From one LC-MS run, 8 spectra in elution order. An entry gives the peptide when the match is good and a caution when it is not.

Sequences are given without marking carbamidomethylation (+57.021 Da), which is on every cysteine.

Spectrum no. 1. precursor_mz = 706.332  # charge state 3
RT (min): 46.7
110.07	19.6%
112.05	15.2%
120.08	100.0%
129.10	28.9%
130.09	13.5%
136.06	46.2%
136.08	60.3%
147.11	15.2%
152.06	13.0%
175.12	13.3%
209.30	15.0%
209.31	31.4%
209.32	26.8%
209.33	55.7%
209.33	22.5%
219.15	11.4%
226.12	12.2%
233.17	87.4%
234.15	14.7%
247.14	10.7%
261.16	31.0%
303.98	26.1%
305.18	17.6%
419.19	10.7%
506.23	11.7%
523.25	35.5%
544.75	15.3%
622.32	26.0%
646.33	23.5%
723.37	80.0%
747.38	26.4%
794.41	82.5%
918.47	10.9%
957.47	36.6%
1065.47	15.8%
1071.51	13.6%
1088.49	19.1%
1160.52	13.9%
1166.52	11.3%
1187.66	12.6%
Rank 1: LFTAHNNM(+15.99)TNYATVW(+31.99)ASK, 85%
Labelled peaks:
110.07	19.6% = Imm-H
112.05	15.2% = unassigned
120.08	100.0% = Imm-F
129.10	28.9% = y1-H2O
130.09	13.5% = y1-NH3
136.06	46.2% = unassigned
136.08	60.3% = Imm-Y
147.11	15.2% = y1
152.06	13.0% = unassigned
175.12	13.3% = unassigned
209.30	15.0% = unassigned
209.31	31.4% = unassigned
209.32	26.8% = unassigned
209.33	55.7% = unassigned
209.33	22.5% = unassigned
219.15	11.4% = unassigned
226.12	12.2% = unassigned
233.17	87.4% = a2
234.15	14.7% = y2
247.14	10.7% = unassigned
261.16	31.0% = b2
303.98	26.1% = unassigned
305.18	17.6% = y3
419.19	10.7% = int(TVW(+31.99))
506.23	11.7% = y4-NH3
523.25	35.5% = y4
544.75	15.3% = unassigned
622.32	26.0% = y5
646.33	23.5% = unassigned
723.37	80.0% = y6
747.38	26.4% = unassigned
794.41	82.5% = y7
918.47	10.9% = unassigned
957.47	36.6% = y8
1065.47	15.8% = unassigned
1071.51	13.6% = y9
1088.49	19.1% = unassigned
1160.52	13.9% = b10
1166.52	11.3% = unassigned
1187.66	12.6% = unassigned

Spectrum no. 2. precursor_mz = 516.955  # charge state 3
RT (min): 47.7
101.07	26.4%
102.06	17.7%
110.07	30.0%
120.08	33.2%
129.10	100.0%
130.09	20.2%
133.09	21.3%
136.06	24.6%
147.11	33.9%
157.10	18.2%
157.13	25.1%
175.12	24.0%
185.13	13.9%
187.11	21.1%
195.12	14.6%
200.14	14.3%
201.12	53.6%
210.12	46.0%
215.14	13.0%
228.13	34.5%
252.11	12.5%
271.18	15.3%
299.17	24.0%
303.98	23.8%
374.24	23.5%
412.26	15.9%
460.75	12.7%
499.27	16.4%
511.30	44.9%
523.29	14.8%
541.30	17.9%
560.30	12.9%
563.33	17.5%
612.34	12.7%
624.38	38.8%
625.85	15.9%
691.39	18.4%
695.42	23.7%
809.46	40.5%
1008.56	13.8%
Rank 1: (+27.99)-KAALEAQNALHNIK, 90%
Labelled peaks:
101.07	26.4% = Imm-Q
102.06	17.7% = Imm-E
110.07	30.0% = Imm-H
120.08	33.2% = unassigned
129.10	100.0% = a1
130.09	20.2% = y1-NH3
133.09	21.3% = unassigned
136.06	24.6% = unassigned
147.11	33.9% = y1
157.10	18.2% = b1
157.13	25.1% = int(AL-CO)
175.12	24.0% = unassigned
185.13	13.9% = int(AL)
187.11	21.1% = unassigned
195.12	14.6% = unassigned
200.14	14.3% = a2
201.12	53.6% = unassigned
210.12	46.0% = b2-H2O
215.14	13.0% = unassigned
228.13	34.5% = b2
252.11	12.5% = int(HN)
271.18	15.3% = a3
299.17	24.0% = b3
303.98	23.8% = unassigned
374.24	23.5% = y3
412.26	15.9% = b4
460.75	12.7% = y8-NH3^2+
499.27	16.4% = unassigned
511.30	44.9% = y4
523.29	14.8% = b5-H2O
541.30	17.9% = b5
560.30	12.9% = y10-H2O^2+
563.33	17.5% = unassigned
612.34	12.7% = b6
624.38	38.8% = y5
625.85	15.9% = y11^2+
691.39	18.4% = unassigned
695.42	23.7% = y6
809.46	40.5% = y7
1008.56	13.8% = y9

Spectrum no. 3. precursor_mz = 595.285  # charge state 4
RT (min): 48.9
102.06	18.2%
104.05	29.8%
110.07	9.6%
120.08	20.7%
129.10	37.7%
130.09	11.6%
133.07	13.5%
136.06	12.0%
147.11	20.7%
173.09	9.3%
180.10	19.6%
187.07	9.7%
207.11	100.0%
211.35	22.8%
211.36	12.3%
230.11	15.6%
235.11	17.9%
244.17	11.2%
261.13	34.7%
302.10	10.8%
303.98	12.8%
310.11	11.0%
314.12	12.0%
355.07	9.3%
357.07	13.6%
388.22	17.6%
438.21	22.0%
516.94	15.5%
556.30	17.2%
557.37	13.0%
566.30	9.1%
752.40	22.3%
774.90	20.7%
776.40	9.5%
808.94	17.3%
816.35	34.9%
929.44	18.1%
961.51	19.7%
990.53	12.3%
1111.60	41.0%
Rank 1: EAMEDGEIDGNKVTLDW(+31.99)AKPK, 35%
Labelled peaks:
102.06	18.2% = a1
104.05	29.8% = Imm-M
110.07	9.6% = unassigned
120.08	20.7% = unassigned
129.10	37.7% = y1-H2O
130.09	11.6% = y1-NH3
133.07	13.5% = unassigned
136.06	12.0% = unassigned
147.11	20.7% = y1
173.09	9.3% = a2
180.10	19.6% = unassigned
187.07	9.7% = unassigned
207.11	100.0% = unassigned
211.35	22.8% = unassigned
211.36	12.3% = unassigned
230.11	15.6% = unassigned
235.11	17.9% = unassigned
244.17	11.2% = y2
261.13	34.7% = unassigned
302.10	10.8% = int(EDG)
303.98	12.8% = unassigned
310.11	11.0% = unassigned
314.12	12.0% = b3-H2O
355.07	9.3% = unassigned
357.07	13.6% = unassigned
388.22	17.6% = unassigned
438.21	22.0% = unassigned
516.94	15.5% = unassigned
556.30	17.2% = unassigned
557.37	13.0% = unassigned
566.30	9.1% = unassigned
752.40	22.3% = y13^2+
774.90	20.7% = unassigned
776.40	9.5% = y6
808.94	17.3% = y14^2+
816.35	34.9% = unassigned
929.44	18.1% = unassigned
961.51	19.7% = unassigned
990.53	12.3% = y8
1111.60	41.0% = unassigned

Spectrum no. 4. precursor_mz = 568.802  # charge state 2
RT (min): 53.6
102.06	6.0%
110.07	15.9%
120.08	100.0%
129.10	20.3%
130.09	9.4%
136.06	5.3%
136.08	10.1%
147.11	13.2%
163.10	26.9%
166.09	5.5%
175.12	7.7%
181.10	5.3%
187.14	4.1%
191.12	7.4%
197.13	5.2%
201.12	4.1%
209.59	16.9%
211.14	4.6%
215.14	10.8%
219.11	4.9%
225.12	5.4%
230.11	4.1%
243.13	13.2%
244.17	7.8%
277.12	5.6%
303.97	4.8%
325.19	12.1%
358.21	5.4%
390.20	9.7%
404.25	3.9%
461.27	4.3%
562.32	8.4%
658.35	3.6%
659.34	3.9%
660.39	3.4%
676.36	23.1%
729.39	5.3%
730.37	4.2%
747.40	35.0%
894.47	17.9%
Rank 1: (+27.99)-TLFANTGGTVK, 85%
Labelled peaks:
102.06	6.0% = a1
110.07	15.9% = unassigned
120.08	100.0% = Imm-F
129.10	20.3% = y1-H2O
130.09	9.4% = y1-NH3
136.06	5.3% = unassigned
136.08	10.1% = unassigned
147.11	13.2% = y1
163.10	26.9% = unassigned
166.09	5.5% = unassigned
175.12	7.7% = unassigned
181.10	5.3% = unassigned
187.14	4.1% = unassigned
191.12	7.4% = int(FA-CO)
197.13	5.2% = unassigned
201.12	4.1% = int(TV)
209.59	16.9% = unassigned
211.14	4.6% = unassigned
215.14	10.8% = a2
219.11	4.9% = int(FA)
225.12	5.4% = b2-H2O
230.11	4.1% = unassigned
243.13	13.2% = b2
244.17	7.8% = unassigned
277.12	5.6% = unassigned
303.97	4.8% = unassigned
325.19	12.1% = unassigned
358.21	5.4% = unassigned
390.20	9.7% = b3
404.25	3.9% = y4
461.27	4.3% = y5
562.32	8.4% = y6
658.35	3.6% = y7-H2O
659.34	3.9% = y7-NH3
660.39	3.4% = unassigned
676.36	23.1% = y7
729.39	5.3% = y8-H2O
730.37	4.2% = y8-NH3
747.40	35.0% = y8
894.47	17.9% = y9

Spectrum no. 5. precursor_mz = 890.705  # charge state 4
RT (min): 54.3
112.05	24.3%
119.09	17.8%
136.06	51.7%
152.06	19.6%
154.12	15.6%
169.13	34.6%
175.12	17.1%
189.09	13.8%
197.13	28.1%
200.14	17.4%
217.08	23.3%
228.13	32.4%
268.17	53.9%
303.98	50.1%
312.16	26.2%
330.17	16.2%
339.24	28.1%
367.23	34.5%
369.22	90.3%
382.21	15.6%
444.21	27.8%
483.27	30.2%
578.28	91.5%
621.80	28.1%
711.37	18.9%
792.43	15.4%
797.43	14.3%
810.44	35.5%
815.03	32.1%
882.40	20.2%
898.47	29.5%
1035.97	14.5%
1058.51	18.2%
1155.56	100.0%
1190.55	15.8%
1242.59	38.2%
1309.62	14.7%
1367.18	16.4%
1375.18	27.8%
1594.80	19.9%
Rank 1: DTLNPVAVPVSSPTATKPSPANTASPCTSNINPPR selected as M+1, 90%
Labelled peaks:
112.05	24.3% = unassigned
119.09	17.8% = unassigned
136.06	51.7% = unassigned
152.06	19.6% = unassigned
154.12	15.6% = unassigned
169.13	34.6% = int(PV-CO)
175.12	17.1% = y1
189.09	13.8% = a2
197.13	28.1% = int(PV)
200.14	17.4% = int(LN-CO)
217.08	23.3% = b2
228.13	32.4% = int(LN)
268.17	53.9% = int(PVA)
303.98	50.1% = unassigned
312.16	26.2% = b3-H2O
330.17	16.2% = b3
339.24	28.1% = unassigned
367.23	34.5% = int(PVAV)
369.22	90.3% = y3
382.21	15.6% = int(NPVA)
444.21	27.8% = b4
483.27	30.2% = y4
578.28	91.5% = y10^2+
621.80	28.1% = y11^2+
711.37	18.9% = b7
792.43	15.4% = b8-H2O
797.43	14.3% = y7
810.44	35.5% = b8
815.03	32.1% = unassigned
882.40	20.2% = unassigned
898.47	29.5% = y8
1035.97	14.5% = unassigned
1058.51	18.2% = y9
1155.56	100.0% = y10
1190.55	15.8% = unassigned
1242.59	38.2% = y11
1309.62	14.7% = unassigned
1367.18	16.4% = unassigned
1375.18	27.8% = y27^2+
1594.80	19.9% = unassigned

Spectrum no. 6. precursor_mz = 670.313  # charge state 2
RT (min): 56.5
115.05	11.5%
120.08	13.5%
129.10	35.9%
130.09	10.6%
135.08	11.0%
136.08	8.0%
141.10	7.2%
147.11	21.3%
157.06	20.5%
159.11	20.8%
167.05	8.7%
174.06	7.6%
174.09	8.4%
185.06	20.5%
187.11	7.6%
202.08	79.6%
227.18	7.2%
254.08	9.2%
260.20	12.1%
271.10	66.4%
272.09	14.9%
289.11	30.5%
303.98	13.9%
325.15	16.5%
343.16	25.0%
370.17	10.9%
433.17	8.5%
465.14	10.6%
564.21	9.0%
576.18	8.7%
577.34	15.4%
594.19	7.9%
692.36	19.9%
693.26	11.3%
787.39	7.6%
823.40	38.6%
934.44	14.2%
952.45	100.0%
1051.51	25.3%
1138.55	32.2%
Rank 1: SNSVEMDW(+31.99)VLK, 90%
Labelled peaks:
115.05	11.5% = unassigned
120.08	13.5% = unassigned
129.10	35.9% = y1-H2O
130.09	10.6% = y1-NH3
135.08	11.0% = unassigned
136.08	8.0% = unassigned
141.10	7.2% = unassigned
147.11	21.3% = y1
157.06	20.5% = unassigned
159.11	20.8% = int(SV-CO)
167.05	8.7% = unassigned
174.06	7.6% = unassigned
174.09	8.4% = a2
185.06	20.5% = b2-NH3
187.11	7.6% = int(SV)
202.08	79.6% = b2
227.18	7.2% = unassigned
254.08	9.2% = unassigned
260.20	12.1% = y2
271.10	66.4% = b3-H2O
272.09	14.9% = b3-NH3
289.11	30.5% = b3
303.98	13.9% = unassigned
325.15	16.5% = unassigned
343.16	25.0% = unassigned
370.17	10.9% = b4-H2O
433.17	8.5% = int(DW(+31.99)V)
465.14	10.6% = int(MDW(+31.99))
564.21	9.0% = int(MDW(+31.99)V)
576.18	8.7% = unassigned
577.34	15.4% = y4
594.19	7.9% = int(EMDW(+31.99))
692.36	19.9% = y5
693.26	11.3% = unassigned
787.39	7.6% = unassigned
823.40	38.6% = y6
934.44	14.2% = y7-H2O
952.45	100.0% = y7
1051.51	25.3% = y8
1138.55	32.2% = y9

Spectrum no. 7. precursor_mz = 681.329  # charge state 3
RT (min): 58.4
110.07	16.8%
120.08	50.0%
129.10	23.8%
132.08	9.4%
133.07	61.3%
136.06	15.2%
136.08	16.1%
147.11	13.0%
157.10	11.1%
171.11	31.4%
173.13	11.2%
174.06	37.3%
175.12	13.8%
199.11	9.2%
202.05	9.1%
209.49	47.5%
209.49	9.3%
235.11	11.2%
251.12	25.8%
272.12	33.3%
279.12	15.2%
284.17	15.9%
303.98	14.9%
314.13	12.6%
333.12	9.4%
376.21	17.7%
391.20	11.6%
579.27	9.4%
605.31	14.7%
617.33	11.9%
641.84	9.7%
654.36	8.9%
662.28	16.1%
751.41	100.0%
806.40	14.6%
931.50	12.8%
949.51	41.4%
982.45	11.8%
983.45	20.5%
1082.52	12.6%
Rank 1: VGDFGDAVNW(+31.99)PTPGEIAHK, 35%
Labelled peaks:
110.07	16.8% = Imm-H
120.08	50.0% = Imm-F
129.10	23.8% = a2
132.08	9.4% = unassigned
133.07	61.3% = unassigned
136.06	15.2% = unassigned
136.08	16.1% = unassigned
147.11	13.0% = y1
157.10	11.1% = b2
171.11	31.4% = int(AV)
173.13	11.2% = unassigned
174.06	37.3% = unassigned
175.12	13.8% = unassigned
199.11	9.2% = int(PT)
202.05	9.1% = unassigned
209.49	47.5% = unassigned
209.49	9.3% = unassigned
235.11	11.2% = unassigned
251.12	25.8% = unassigned
272.12	33.3% = b3
279.12	15.2% = unassigned
284.17	15.9% = y2
303.98	14.9% = unassigned
314.13	12.6% = unassigned
333.12	9.4% = int(NW(+31.99))
376.21	17.7% = y7^2+
391.20	11.6% = unassigned
579.27	9.4% = unassigned
605.31	14.7% = int(PGEIAH)
617.33	11.9% = unassigned
641.84	9.7% = unassigned
654.36	8.9% = y6
662.28	16.1% = b7
751.41	100.0% = y7
806.40	14.6% = unassigned
931.50	12.8% = y9-H2O
949.51	41.4% = y9
982.45	11.8% = unassigned
983.45	20.5% = unassigned
1082.52	12.6% = unassigned

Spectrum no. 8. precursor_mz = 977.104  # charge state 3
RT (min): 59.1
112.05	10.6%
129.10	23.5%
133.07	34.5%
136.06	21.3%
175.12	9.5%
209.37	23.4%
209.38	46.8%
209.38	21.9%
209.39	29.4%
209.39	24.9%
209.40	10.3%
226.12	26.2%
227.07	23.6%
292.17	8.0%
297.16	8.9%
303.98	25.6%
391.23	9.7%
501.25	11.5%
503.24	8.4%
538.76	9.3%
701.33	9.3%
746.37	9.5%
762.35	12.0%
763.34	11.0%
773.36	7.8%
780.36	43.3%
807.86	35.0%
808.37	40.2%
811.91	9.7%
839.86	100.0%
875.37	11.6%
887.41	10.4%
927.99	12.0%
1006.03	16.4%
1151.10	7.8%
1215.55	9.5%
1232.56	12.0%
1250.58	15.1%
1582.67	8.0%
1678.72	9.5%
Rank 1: QSHPTSAAPQASSPPDYTM(+15.99)AWAEYYR selected as M+1, 85%
Labelled peaks:
112.05	10.6% = unassigned
129.10	23.5% = unassigned
133.07	34.5% = unassigned
136.06	21.3% = unassigned
175.12	9.5% = y1
209.37	23.4% = unassigned
209.38	46.8% = unassigned
209.38	21.9% = unassigned
209.39	29.4% = unassigned
209.39	24.9% = unassigned
209.40	10.3% = unassigned
226.12	26.2% = unassigned
227.07	23.6% = unassigned
292.17	8.0% = unassigned
297.16	8.9% = int(APQ)
303.98	25.6% = unassigned
391.23	9.7% = unassigned
501.25	11.5% = y3
503.24	8.4% = b10^2+
538.76	9.3% = b11^2+
701.33	9.3% = y5
746.37	9.5% = unassigned
762.35	12.0% = b8-H2O
763.34	11.0% = b8-NH3
773.36	7.8% = unassigned
780.36	43.3% = b8
807.86	35.0% = y13-CH4SO^2+
808.37	40.2% = y13-CH4SO^2+ M+1
811.91	9.7% = unassigned
839.86	100.0% = y13^2+
875.37	11.6% = unassigned
887.41	10.4% = y6
927.99	12.0% = unassigned
1006.03	16.4% = unassigned
1151.10	7.8% = unassigned
1215.55	9.5% = unassigned
1232.56	12.0% = b13-H2O
1250.58	15.1% = b13
1582.67	8.0% = unassigned
1678.72	9.5% = y13

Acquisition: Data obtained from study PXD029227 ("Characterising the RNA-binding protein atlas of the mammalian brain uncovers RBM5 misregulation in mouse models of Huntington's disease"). The origin of the sample is Mus musculus. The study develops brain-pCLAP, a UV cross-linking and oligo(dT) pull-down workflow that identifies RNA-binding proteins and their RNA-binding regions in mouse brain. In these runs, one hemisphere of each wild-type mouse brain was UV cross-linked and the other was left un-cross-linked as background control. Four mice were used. Conditions of this sample: material: brain hemisphere dissociated cells; genotype: wild type (R6/2 littermate); treatment: UV cross-linked (254 nm); extract: oligo(dT) pull-down of RNA-bound peptides; method: Q Exactive HF, C18 nanoLC, DDA. The peptides come from proteins digested with trypsin. Spectra were acquired by HCD fragmentation.